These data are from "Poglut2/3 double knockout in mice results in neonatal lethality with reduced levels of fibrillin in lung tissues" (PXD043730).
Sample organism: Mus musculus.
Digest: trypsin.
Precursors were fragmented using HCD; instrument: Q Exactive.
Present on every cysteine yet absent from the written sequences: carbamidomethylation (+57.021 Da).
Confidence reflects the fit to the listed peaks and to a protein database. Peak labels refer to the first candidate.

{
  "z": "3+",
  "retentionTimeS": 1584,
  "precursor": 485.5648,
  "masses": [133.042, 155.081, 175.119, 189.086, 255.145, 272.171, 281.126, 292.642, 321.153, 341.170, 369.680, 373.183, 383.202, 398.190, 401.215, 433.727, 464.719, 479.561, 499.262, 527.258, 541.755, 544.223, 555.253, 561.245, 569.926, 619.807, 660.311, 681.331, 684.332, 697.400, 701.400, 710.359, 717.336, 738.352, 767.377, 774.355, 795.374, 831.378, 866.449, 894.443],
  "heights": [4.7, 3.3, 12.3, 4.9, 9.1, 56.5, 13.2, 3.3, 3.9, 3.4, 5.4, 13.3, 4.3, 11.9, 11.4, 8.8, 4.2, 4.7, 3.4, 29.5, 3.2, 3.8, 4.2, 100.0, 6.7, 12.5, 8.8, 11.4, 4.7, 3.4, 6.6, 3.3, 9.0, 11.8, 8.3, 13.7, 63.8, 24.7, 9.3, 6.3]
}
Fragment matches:
* 133.042 = imm. C(cam)
* 155.081 = int(PG)
* 175.119 = y1
* 189.086 = a2
* 255.145 = y2-NH3
* 272.171 = y2
* 281.126 = y4^2
* 341.170 = b7^2
* 369.680 = b8^2
* 373.183 = b3
* 383.202 = y3-H2O
* 398.190 = b9^2
* 401.215 = y3
* 464.719 = y9^2
* 479.561 = precursor-H2O^3
* 499.262 = a5
* 527.258 = b5
* 541.755 = y11^2
* 544.223 = y4-NH3
* 561.245 = y4
* 619.807 = y12^2
* 660.311 = y5
* 681.331 = b7
* 684.332 = y13^2
* 710.359 = a8
* 717.336 = y6
* 738.352 = b8
* 767.377 = a9
* 774.355 = y7
* 795.374 = b9
* 831.378 = y8
* 866.449 = a10
* 894.443 = b10
Candidate: SERPGPGGGVCEPR (0.99)
Molecular formula: C58H95N21O21S
Monoisotopic mass: 1453.6732 Da
Error: -0.4 ppm
Matched intensity: 93%
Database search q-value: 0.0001
From protein: Cytokine receptor-like factor 1 (Crlf1, Q9JM58)
Residues: 344-357
Observed mass: 1453.673 Da